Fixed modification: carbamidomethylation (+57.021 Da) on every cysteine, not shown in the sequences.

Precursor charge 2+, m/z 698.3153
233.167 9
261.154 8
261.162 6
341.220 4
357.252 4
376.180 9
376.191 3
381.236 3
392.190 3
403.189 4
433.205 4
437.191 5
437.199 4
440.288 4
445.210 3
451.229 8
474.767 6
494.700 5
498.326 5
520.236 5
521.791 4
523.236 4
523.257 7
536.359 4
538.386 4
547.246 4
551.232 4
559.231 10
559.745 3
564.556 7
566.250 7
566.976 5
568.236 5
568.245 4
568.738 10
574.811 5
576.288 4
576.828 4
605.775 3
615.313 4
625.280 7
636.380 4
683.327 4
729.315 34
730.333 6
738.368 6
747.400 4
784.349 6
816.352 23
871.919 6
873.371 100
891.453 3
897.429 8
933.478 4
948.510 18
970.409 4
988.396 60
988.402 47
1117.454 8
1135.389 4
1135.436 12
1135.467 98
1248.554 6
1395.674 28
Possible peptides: {"FLFDGSYDEFR": "confident"}
Modifications: none
Theoretical neutral mass: 1394.6143 Da
Bonds covered: 8 of 10
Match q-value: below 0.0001
Source protein: S-adenosylmethionine:tRNA ribosyltransferase-isomerase (queA, A0A3M7LDS9)
Observed mass: 1394.616 Da
Order not fixed by the main ion series: E9-R11
Peak assignments: 873.371: y7 | 1135.467: y9 | 988.402: y8 | 729.315: y5 | 816.352: y6 | 559.231: y9-H2O++ | 233.167: a2 | 451.229: y3 | 1117.454: y9-H2O | 523.257: b4 | 566.250: y4 | 261.162: b2 | 1248.554: y10 | 568.236: y9++ | 494.700: y8++ | 437.191: y7++ | 433.205: int(LFDG)

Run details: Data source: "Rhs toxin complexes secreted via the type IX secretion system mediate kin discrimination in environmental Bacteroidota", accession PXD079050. The sample analysed here came from Chryseobacterium nematophagum. Sample details: material: culture supernatant (secreted proteins); time: overnight culture; extract: TCA precipitation. Proteins were proteolysed with trypsin. The instrument in this experiment was timsTOF HT.